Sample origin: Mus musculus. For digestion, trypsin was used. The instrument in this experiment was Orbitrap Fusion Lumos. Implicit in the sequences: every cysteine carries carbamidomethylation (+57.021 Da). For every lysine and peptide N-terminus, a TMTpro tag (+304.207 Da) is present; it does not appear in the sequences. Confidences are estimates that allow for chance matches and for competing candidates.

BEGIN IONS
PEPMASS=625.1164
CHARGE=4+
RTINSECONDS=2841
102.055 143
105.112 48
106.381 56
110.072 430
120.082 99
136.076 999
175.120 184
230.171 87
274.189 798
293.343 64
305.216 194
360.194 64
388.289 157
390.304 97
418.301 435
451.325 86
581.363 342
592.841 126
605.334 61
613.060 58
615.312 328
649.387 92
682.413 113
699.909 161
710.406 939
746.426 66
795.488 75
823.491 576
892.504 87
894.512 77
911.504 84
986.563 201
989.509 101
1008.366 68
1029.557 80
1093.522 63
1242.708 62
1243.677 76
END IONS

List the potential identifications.
IYEIYLTLHKPEDVR
How sure: 0.99

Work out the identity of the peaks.
Y immonium = 136.076 | b3 = 710.406 | y2 = 274.189 | b4 = 823.491 | b1 = 418.301 | H immonium = 110.072 | b2 = 581.363 | y5 = 615.312 | b5 = 986.563 | cleaved tag = 305.216 | y1 = 175.120 | y9²⁺ = 699.909 | E immonium = 102.055 | y7²⁺ = 592.841 | a3 = 682.413 | a1 = 390.304 | y8²⁺ = 649.387

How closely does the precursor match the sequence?
Expected m/z 625.1132; deviation +5.1 ppm.

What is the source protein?
Netrin receptor UNC5A (Unc5a, Q8K1S4), residues 531 to 545.